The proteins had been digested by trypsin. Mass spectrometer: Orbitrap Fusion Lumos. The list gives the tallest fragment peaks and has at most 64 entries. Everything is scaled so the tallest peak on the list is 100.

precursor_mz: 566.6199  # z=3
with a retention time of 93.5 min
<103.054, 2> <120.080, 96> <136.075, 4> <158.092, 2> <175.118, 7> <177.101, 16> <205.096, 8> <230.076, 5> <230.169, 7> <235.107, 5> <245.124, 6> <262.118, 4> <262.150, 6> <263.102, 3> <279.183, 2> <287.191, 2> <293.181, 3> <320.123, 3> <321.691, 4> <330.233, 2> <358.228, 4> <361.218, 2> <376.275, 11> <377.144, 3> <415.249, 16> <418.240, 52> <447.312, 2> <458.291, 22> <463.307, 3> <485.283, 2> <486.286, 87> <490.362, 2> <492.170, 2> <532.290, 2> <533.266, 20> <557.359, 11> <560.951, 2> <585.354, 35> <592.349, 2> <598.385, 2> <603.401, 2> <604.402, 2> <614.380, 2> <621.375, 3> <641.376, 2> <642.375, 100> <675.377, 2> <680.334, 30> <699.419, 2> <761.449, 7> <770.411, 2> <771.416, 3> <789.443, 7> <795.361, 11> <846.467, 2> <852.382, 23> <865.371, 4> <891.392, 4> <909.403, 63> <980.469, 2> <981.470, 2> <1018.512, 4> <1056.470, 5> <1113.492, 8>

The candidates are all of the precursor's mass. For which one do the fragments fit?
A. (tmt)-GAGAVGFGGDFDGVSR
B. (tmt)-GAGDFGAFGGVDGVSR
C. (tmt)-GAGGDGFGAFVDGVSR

Result: A, (tmt)-GAGAVGFGGDFDGVSR. For the b and y ions, the match counts are 20 for A, 8 for B and 8 for C.

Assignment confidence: 99%
Assignments: {"120.080": "imm. F", "158.092": "y1-NH3", "175.118": "y1", "177.101": "GF-CO internal", "205.096": "GF internal", "230.076": "GGD internal", "230.169": "whole tag", "235.107": "DF-CO internal", "245.124": "y2-NH3", "262.118": "GFG internal", "262.150": "y2", "263.102": "DF internal", "287.191": "b1", "320.123": "GDF internal", "330.233": "a2", "358.228": "b2", "361.218": "y3", "377.144": "FGGD internal", "415.249": "b3", "418.240": "y4", "458.291": "a4", "486.286": "b4", "533.266": "y5", "557.359": "a5", "585.354": "b5", "614.380": "a6", "642.375": "b6", "680.334": "y6", "761.449": "a7", "789.443": "b7", "795.361": "y7", "846.467": "b8", "852.382": "y8", "891.392": "y9-H2O", "909.403": "y9", "1018.512": "b10", "1056.470": "y10", "1113.492": "y11"}